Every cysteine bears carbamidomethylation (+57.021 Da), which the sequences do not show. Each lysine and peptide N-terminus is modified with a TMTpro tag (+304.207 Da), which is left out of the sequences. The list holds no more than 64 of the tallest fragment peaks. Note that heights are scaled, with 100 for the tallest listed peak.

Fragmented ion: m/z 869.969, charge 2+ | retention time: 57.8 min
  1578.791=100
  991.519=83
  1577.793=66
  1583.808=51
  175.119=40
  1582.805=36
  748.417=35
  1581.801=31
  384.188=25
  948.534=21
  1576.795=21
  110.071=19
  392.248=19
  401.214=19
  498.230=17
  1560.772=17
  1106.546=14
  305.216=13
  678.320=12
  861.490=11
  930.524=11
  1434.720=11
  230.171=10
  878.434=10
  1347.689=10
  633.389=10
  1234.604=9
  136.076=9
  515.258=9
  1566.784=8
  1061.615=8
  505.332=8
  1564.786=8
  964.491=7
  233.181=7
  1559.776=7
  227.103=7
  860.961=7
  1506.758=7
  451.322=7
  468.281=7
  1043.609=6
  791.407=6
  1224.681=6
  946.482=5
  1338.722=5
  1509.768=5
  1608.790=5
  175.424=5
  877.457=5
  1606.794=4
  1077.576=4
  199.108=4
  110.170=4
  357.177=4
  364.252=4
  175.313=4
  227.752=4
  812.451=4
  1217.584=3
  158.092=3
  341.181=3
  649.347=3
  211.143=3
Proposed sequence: SLQDLSIYNPER - near certain
Explained intensity: 47% | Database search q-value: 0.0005 | Source protein: Insulin-like growth factor 2 mRNA-binding protein 2 (IGF2BP2, Q9Y6M1) | Protein positions: 312-323 | Protein's organism: Homo sapiens | Precursor neutral mass: 1737.923 Da | Cleavage: one end was not made by the enzyme | Order not fixed by the main ion series: P10-E11
Identified fragments: {"Y immonium": 136.076, "y1-NH3": 158.092, "y1": 175.119, "int(PE-CO)": 199.108, "int(PE)": 227.103, "intact tag": 305.216, "int(LQD)": 357.177, "a1": 364.252, "y3-NH3": 384.188, "b1": 392.248, "y3": 401.214, "y4-NH3": 498.230, "b2": 505.332, "y4": 515.258, "b3": 633.389, "y5": 678.320, "b4": 748.417, "y6": 791.407, "precursor-H2O^2": 860.961, "y7": 878.434, "b6-H2O": 930.524, "b6": 948.534, "y8": 991.519, "b7-H2O": 1043.609, "b7": 1061.615, "y9": 1106.546, "y10-NH3": 1217.584, "b8": 1224.681, "y10": 1234.604, "b9": 1338.722, "y11": 1347.689}

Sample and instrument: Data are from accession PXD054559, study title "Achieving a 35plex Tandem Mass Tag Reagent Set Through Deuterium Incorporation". Biological source: Homo sapiens. Experimental condition: material: cells. The peptides come from proteins digested with trypsin. Ions fragmented via HCD.